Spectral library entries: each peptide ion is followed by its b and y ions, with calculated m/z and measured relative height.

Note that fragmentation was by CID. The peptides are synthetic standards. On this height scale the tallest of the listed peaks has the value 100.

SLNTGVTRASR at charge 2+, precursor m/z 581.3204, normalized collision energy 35
  175.119 (8%) [y1]
  201.123 (7%) [b2]
  262.151 (4%) [y2]
  295.672 (2%) [y5++]
  315.166 (4%) [b3]
  333.188 (10%) [y3]
  345.206 (2%) [y6++]
  373.717 (8%) [y7++]
  415.230 (10%) [b8++]
  416.214 (5%) [b4]
  424.241 (11%) [y8++]
  450.749 (2%) [b9++]
  473.235 (12%) [b5]
  481.262 (23%) [y9++]
  489.289 (4%) [y4]
  494.265 (2%) [b10++]
  537.804 (14%) [y10++]
  572.304 (100%) [b6]
  590.337 (4%) [y5]
  673.352 (4%) [b7]
  689.405 (4%) [y6]
  746.427 (9%) [y7]
  829.453 (10%) [b8]
  847.474 (4%) [y8]
  900.490 (7%) [b9]
  961.517 (4%) [y9]
  987.522 (27%) [b10]

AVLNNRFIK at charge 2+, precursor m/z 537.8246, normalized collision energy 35
  171.113 (7%) [b2]
  260.197 (22%) [y2]
  284.197 (3%) [b3]
  334.696 (3%) [b6++]
  339.208 (2%) [y5++]
  396.230 (10%) [y6++]
  398.240 (2%) [b4]
  407.265 (8%) [y3]
  408.230 (6%) [b7++]
  452.772 (100%) [y7++]
  464.772 (5%) [b8++]
  502.306 (26%) [y8++]
  512.283 (6%) [b5]
  563.366 (5%) [y4]
  668.384 (14%) [b6]
  677.409 (11%) [y5]
  791.452 (26%) [y6]
  815.452 (47%) [b7]
  904.536 (27%) [y7]
  928.536 (56%) [b8]

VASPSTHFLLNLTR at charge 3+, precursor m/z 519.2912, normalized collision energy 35
  171.113 (5%) [b2]
  258.145 (4%) [b3]
  503.294 (4%) [y4]
  601.338 (1%) [y10++]
  616.378 (3%) [y5]
  649.864 (28%) [y11++]
  693.380 (100%) [y12++]
  729.462 (16%) [y6]

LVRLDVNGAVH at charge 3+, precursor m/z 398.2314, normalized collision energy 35
  156.077 (11%) [y1]
  185.134 (32%) [b3++]
  213.160 (14%) [b2]
  241.676 (5%) [b4++]
  249.127 (30%) [y5++]
  255.145 (8%) [y2]
  298.661 (13%) [y6++]
  299.190 (42%) [b5++]
  326.182 (14%) [y3]
  348.724 (52%) [b6++]
  356.175 (5%) [y7++]
  369.261 (11%) [b3]
  383.204 (100%) [y4]
  405.745 (5%) [b7++]
  434.256 (6%) [b8++]
  469.775 (5%) [b9++]
  482.345 (63%) [b4]
  490.767 (77%) [y9++]
  497.247 (67%) [y5]
  519.309 (6%) [b10++]
  540.301 (28%) [y10++]
  596.315 (4%) [y6]
  597.372 (35%) [b5]
  696.440 (24%) [b6]
  711.342 (4%) [y7]

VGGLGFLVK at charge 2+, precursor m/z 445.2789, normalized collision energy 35
  147.113 (8%) [y1]
  157.097 (18%) [b2]
  214.119 (13%) [b3]
  246.181 (6%) [y2]
  282.181 (1%) [y5++]
  327.203 (23%) [b4]
  359.265 (6%) [y3]
  367.234 (7%) [y7++]
  384.224 (4%) [b5]
  395.745 (2%) [y8++]
  506.334 (9%) [y4]
  531.293 (3%) [b6]
  563.355 (100%) [y5]
  644.377 (7%) [b7]
  676.439 (11%) [y6]
  733.461 (90%) [y7]
  743.445 (19%) [b8]
  790.482 (88%) [y8]

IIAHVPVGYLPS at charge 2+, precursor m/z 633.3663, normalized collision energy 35
  203.103 (26%) [y2]
  316.187 (15%) [y3]
  475.777 (4%) [b9++]
  532.319 (11%) [b10++]
  534.340 (5%) [b5]
  536.271 (2%) [y5]
  576.824 (3%) [y11++]
  580.845 (14%) [b11++]
  730.461 (4%) [b7]
  732.393 (4%) [y7]
  787.482 (1%) [b8]
  950.546 (31%) [b9]
  1039.557 (1%) [y10]
  1063.630 (100%) [b10]

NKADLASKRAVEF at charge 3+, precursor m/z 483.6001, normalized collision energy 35
  166.086 (8%) [y1]
  243.145 (3%) [b2]
  295.129 (2%) [y2]
  307.169 (2%) [b6++]
  314.182 (2%) [b3]
  418.735 (10%) [y7++]
  429.209 (26%) [b4]
  454.253 (3%) [y8++]
  465.234 (7%) [y4]
  510.795 (63%) [y9++]
  528.301 (2%) [b10++]
  542.293 (5%) [b5]
  568.309 (11%) [y10++]
  577.836 (18%) [b11++]
  603.828 (100%) [y11++]
  613.330 (3%) [b6]
  621.336 (2%) [y5]
  642.357 (16%) [b12++]
  667.875 (11%) [y12++]
  836.462 (3%) [y7]

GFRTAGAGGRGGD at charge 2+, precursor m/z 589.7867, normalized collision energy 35
  191.066 (1%) [y2]
  205.097 (6%) [b2]
  248.088 (3%) [y3]
  323.649 (3%) [y8++]
  361.198 (35%) [b3]
  388.196 (3%) [b9++]
  404.189 (3%) [y4]
  461.210 (12%) [y5]
  462.246 (7%) [b4]
  466.246 (80%) [b10++]
  487.742 (23%) [y11++]
  494.757 (13%) [b11++]
  518.232 (30%) [y6]
  523.268 (75%) [b12++]
  533.283 (100%) [b5]
  561.276 (6%) [y12++]
  646.290 (64%) [y8]
  661.342 (28%) [b7]
  717.327 (45%) [y9]
  718.363 (26%) [b8]
  775.385 (22%) [b9]
  818.375 (97%) [y10]

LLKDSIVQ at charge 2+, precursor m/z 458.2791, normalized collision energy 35
  147.076 (17%) [y1]
  227.175 (13%) [b2]
  246.145 (13%) [y2]
  335.710 (3%) [b6++]
  345.195 (37%) [y6++]
  355.270 (4%) [b3]
  359.229 (2%) [y3]
  385.245 (5%) [b7++]
  401.737 (100%) [y7++]
  446.261 (3%) [y4]
  470.297 (4%) [b4]
  557.329 (2%) [b5]
  561.288 (3%) [y5]
  670.413 (22%) [b6]
  689.383 (45%) [y6]
  769.482 (53%) [b7]
  802.467 (6%) [y7]

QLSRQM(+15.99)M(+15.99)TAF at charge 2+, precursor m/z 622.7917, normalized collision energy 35
  237.123 (3%) [y2]
  242.150 (2%) [b2]
  329.182 (2%) [b3]
  338.171 (2%) [y3]
  454.210 (2%) [b7++]
  458.704 (1%) [y7++]
  485.283 (7%) [b4]
  502.220 (2%) [y8++]
  504.734 (19%) [b8++]
  540.252 (100%) [b9++]
  558.762 (3%) [y9++]
  613.342 (90%) [b5]
  632.242 (2%) [y5]
  760.377 (6%) [b6]
  907.412 (6%) [b7]
  916.402 (2%) [y7]
  1003.434 (11%) [y8]
  1008.460 (2%) [b8]

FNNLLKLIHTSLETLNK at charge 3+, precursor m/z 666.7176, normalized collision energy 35
  261.156 (16%) [y2]
  262.119 (28%) [b2]
  302.669 (5%) [y5++]
  359.211 (9%) [y6++]
  365.716 (2%) [b6++]
  374.240 (5%) [y3]
  376.162 (19%) [b3]
  402.727 (7%) [y7++]
  422.258 (9%) [b7++]
  453.251 (9%) [y8++]
  475.287 (21%) [y4]
  478.800 (5%) [b8++]
  489.246 (23%) [b4]
  521.780 (30%) [y9++]
  547.329 (40%) [b9++]
  578.322 (35%) [y10++]
  597.853 (40%) [b10++]
  602.330 (49%) [b5]
  604.330 (35%) [y5]
  634.864 (77%) [y11++]
  641.369 (49%) [b11++]
  697.911 (16%) [b12++]
  698.912 (26%) [y12++]
  717.414 (28%) [y6]
  730.425 (21%) [b6]
  755.454 (65%) [y13++]
  762.433 (30%) [b13++]
  804.446 (49%) [y7]
  811.996 (42%) [y14++]
  812.956 (19%) [b14++]
  843.509 (35%) [b7]
  869.017 (100%) [y15++]
  905.494 (84%) [y8]
  926.039 (16%) [y16++]
  926.520 (53%) [b16++]
  956.593 (33%) [b8]
  1042.553 (19%) [y9]
  1093.652 (5%) [b9]
  1155.637 (5%) [y10]
  1394.815 (2%) [b12]